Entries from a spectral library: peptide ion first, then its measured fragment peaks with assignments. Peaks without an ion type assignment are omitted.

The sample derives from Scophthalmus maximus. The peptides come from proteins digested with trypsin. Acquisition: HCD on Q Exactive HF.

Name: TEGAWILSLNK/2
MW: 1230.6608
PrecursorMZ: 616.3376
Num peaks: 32
129.102 15 y1-H2O+
147.113 9 y1+
159.076 6 int. EG-CO
159.092 13 immonium W
187.072 6 int. EG
203.103 100 a2+
213.088 5 b2-H2O+
231.098 70 b2+
244.130 6 y2-NH3+
261.156 18 y2+
270.109 6 b3-H2O+
272.176 4 int. WI-CO
288.119 46 b3+
300.171 6 int. WI
315.144 8 int. GAW
331.162 10 a4+
341.146 6 b4-H2O+
357.214 5 y3-NH3+
359.156 16 b4+
374.243 9 y3+
428.230 9 int. GAWI
461.271 35 y4+
517.242 5 a5+
527.224 5 b5-H2O+
545.230 8 b5+
574.356 43 y5+
607.333 5 precursor-H2O++
687.441 42 y6+
873.520 50 y7+
944.558 12 y8+
1001.578 85 y9+
1130.623 5 y10+
ID confidence: very strong

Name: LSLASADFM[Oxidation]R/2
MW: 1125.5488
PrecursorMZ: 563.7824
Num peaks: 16
120.081 51 immonium F
173.128 81 a2+
175.119 60 y1+
183.113 12 b2-H2O+
201.123 67 b2+
296.197 51 b3-H2O+
314.208 14 b3+
469.225 14 y3+
584.245 20 y4+
655.283 28 y5+
678.320 64 y6-CH4SO+
742.319 100 y6+
749.355 55 y7-CH4SO+
813.347 91 y7+
926.437 33 y8+
1013.469 32 y9+
ID confidence: very strong

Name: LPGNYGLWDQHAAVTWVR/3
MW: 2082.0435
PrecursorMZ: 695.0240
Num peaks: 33
110.071 86 immonium H
136.076 31 immonium Y
155.082 24 int. PG
159.092 23 immonium W
175.119 27 y1+
183.150 22 a2+
211.145 28 b2+
269.125 26 int. PGN
432.188 18 int. PGNY
470.262 35 y8++
525.292 29 y9-H2O++
525.782 30 y9-NH3++
534.294 14 y9++
561.316 22 y4+
585.265 17 b6-NH3+
591.804 14 y10++
657.329 100 y17+++
660.379 23 y5+
684.849 30 y11++
689.354 26 precursor-NH3+++
731.418 68 y6+
741.382 14 y12++
769.896 69 y13++
802.453 69 y7+
851.424 24 y14++
908.447 18 y15++
928.453 20 y16-NH3++
936.964 59 y16++
939.519 23 y8+
985.480 20 y17++
1016.474 17 b9+
1067.569 15 y9+
1182.591 15 y10+
ID confidence: very strong